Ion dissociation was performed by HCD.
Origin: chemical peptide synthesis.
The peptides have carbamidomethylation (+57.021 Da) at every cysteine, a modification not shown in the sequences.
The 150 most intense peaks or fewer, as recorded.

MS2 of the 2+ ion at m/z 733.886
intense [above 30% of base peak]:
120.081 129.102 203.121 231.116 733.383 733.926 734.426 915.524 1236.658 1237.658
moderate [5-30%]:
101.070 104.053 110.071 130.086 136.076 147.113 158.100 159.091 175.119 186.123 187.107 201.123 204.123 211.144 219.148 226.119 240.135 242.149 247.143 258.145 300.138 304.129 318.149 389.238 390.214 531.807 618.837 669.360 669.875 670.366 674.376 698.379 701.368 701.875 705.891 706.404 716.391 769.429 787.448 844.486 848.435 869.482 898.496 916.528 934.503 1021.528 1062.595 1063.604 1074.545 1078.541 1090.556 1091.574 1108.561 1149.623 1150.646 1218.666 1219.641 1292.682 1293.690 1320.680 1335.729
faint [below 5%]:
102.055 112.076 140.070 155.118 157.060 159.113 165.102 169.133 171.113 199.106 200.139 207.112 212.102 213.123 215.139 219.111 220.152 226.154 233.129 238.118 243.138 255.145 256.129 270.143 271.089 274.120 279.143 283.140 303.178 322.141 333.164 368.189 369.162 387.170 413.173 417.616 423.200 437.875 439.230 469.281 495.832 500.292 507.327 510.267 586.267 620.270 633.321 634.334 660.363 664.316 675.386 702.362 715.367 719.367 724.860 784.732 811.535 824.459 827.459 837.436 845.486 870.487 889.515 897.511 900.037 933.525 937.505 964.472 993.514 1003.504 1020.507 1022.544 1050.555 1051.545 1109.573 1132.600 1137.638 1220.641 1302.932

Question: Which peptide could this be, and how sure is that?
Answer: MVSSFAGIREIEK (prob. 99%)

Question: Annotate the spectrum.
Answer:
102.055 → imm(E)
104.053 → imm(M)
120.081 → imm(F)
129.102 → y1-H2O
130.086 → y1-NH3
147.113 → y1
159.113 → int. VS-CO
171.113 → int. GI
187.107 → int. VS
203.121 → a2
204.123 → a2 isotope
219.111 → int. FA
231.116 → b2
242.149 → int. AGI
258.145 → y2-H2O
300.138 → b3-H2O
304.129 → int. SSF-H2O
318.149 → b3
322.141 → int. SSF
387.170 → b4-H2O
389.238 → y3
531.807 → y9++
618.837 → y11++
674.376 → y5
675.386 → y5 isotope
827.459 → y7-NH3
844.486 → y7
845.486 → y7 isotope
897.511 → y8-H2O
898.496 → y8-NH3
915.524 → y8
916.528 → y8 isotope
1062.595 → y9
1063.604 → y9 isotope
1078.541 → b10
1132.600 → y10-NH3
1149.623 → y10
1218.666 → y11-H2O
1219.641 → y11-NH3
1220.641 → y11-NH3 isotope
1236.658 → y11
1237.658 → y11 isotope
1320.680 → b12
1335.729 → y12

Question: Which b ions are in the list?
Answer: b2, b3, b10 and b12.

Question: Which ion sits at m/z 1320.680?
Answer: The peak at m/z 1320.680 belongs to b12, i.e. the first 12 residues (MVSSFAGIREIE), charge 1+.

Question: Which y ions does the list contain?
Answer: y1, y3, y5, y7, y8, y9, y10, y11 and y12.